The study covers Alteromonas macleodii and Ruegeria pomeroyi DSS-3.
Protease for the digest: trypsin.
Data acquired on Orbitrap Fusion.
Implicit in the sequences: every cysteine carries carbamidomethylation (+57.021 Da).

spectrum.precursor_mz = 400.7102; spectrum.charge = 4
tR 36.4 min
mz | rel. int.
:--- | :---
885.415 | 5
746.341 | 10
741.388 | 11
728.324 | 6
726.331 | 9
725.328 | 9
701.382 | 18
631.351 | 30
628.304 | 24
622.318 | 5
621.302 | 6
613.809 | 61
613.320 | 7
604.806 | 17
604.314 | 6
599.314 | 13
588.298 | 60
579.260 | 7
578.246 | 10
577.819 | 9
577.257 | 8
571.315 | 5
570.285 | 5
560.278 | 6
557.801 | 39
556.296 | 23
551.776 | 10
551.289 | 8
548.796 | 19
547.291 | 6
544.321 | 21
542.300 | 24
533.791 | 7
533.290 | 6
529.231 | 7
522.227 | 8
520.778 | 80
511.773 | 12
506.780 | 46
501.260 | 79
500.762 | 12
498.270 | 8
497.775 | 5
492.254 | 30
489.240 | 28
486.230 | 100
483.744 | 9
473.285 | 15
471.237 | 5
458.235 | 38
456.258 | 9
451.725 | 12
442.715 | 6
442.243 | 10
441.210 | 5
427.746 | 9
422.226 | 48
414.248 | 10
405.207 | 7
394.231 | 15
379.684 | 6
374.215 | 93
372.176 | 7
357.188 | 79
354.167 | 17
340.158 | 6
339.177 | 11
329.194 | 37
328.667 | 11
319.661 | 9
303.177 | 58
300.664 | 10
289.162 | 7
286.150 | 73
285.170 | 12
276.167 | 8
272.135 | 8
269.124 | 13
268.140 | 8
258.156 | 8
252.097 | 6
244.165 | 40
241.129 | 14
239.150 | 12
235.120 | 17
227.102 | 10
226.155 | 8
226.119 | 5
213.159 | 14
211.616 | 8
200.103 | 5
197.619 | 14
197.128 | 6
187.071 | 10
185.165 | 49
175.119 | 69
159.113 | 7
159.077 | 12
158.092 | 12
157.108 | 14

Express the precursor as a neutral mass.
The m/z less the proton mass (1.00728), all multiplied by 4, is 1598.812 Da.

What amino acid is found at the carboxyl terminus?
It is arginine (R).

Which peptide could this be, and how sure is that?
{"REAEIVRGEADAQR": "99%"}

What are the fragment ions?
157.108	y1-18
158.092	y1-17
159.077	internal GE-28
175.119	y1
185.165	internal IV-28
187.071	internal GE
200.103	internal AQ
213.159	internal IV
258.156	a2
268.140	b2-18
269.124	b2-17
286.150	b2
303.177	y2
329.194	a3
339.177	b3-18
340.158	b3-17
357.188	b3
374.215	y3
427.746	b7^2+
442.243	internal VRGE
451.725	y8^2+
456.258	b8^2+
458.235	a4
486.230	b4
489.240	y4
492.254	y9-18^2+
501.260	y9^2+
511.773	b9-18^2+
520.778	b9^2+
547.291	b10-18^2+
548.796	y10-18^2+
556.296	b10^2+
557.801	y10^2+
560.278	y5
571.315	a5
599.314	b5
604.806	b11-18^2+
613.320	y11-18^2+
613.809	b11^2+
622.318	y11^2+
728.324	y7-18
746.341	y7
885.415	y8-17